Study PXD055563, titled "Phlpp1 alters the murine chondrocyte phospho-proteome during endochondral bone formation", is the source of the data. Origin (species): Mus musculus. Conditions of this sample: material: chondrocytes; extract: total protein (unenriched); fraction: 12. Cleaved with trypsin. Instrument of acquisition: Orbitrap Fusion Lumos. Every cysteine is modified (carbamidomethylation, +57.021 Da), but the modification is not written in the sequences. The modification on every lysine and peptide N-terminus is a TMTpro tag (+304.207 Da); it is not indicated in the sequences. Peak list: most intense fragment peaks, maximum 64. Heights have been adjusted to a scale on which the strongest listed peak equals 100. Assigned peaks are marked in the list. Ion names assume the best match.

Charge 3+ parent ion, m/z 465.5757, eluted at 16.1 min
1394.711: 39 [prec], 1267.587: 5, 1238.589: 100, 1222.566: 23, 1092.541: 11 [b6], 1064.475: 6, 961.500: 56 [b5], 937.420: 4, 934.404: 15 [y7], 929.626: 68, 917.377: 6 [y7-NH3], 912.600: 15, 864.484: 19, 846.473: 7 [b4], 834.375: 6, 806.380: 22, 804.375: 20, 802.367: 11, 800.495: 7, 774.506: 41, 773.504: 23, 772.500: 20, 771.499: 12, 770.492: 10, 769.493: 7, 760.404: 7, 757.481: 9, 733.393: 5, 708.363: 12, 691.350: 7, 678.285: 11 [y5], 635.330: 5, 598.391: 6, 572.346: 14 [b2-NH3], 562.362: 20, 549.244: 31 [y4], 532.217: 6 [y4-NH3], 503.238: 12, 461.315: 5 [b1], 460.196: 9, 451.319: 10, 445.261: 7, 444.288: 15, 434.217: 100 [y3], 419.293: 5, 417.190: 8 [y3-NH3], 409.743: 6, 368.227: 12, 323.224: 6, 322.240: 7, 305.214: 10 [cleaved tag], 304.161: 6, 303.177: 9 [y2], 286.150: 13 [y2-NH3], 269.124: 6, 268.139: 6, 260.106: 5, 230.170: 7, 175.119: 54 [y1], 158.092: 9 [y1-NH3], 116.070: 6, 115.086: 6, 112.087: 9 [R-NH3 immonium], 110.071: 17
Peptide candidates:
- RQQEN[Deamidated]MQR (99%)
PTMs: deamidation on N5 | Elemental formula: C49[13C]7H96N18[15N]2O19S | Error: -0.3 ppm | Matched intensity: 39% | Bonds covered: 6 of 7 | Order not fixed by the main ion series: none